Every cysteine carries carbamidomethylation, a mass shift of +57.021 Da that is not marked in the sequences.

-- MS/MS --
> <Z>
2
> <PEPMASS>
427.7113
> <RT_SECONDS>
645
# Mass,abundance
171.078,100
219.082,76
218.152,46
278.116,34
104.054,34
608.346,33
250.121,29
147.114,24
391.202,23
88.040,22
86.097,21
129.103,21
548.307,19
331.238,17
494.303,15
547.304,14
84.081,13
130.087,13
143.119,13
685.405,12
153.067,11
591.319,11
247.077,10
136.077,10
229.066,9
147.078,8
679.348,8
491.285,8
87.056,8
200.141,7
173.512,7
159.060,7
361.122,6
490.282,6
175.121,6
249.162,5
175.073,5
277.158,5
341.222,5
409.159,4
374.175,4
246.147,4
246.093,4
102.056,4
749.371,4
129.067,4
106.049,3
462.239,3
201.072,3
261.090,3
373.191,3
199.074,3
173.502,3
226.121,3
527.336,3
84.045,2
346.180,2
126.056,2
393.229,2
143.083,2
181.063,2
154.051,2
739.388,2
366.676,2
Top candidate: DMNYIAK
Reliability: high, 99%
Precursor mass error: +9.0 ppm
Intensity explained: 64%
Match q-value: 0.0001
Measured neutral mass: 853.408 Da
Assigned peaks: 219.082: a2; 218.152: y2; 278.116: internal NY; 104.054: imm. M; 608.346: y5; 250.121: internal NY-28; 147.114: y1; 391.202: internal NYI; 88.040: a1; 86.097: imm. L/I; 129.103: y1-18; 331.238: y3; 494.303: y4; 84.081: imm. K-17; 130.087: y1-17; 591.319: y5-17; 247.077: b2; 136.077: imm. Y; 229.066: b2-18; 87.056: imm. N; 200.141: y2-18; 361.122: b3; 249.162: internal YI-28; 277.158: internal YI; 409.159: internal MNY; 246.093: internal MN; 462.239: internal NYIA; 739.388: y6

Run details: The origin of the sample is Saccharomyces cerevisiae. Sample conditions: method: nano C18 LC, Orbitrap Fusion DDA, label-free. Enzyme used for proteolysis: trypsin. Fragmentation | HCD.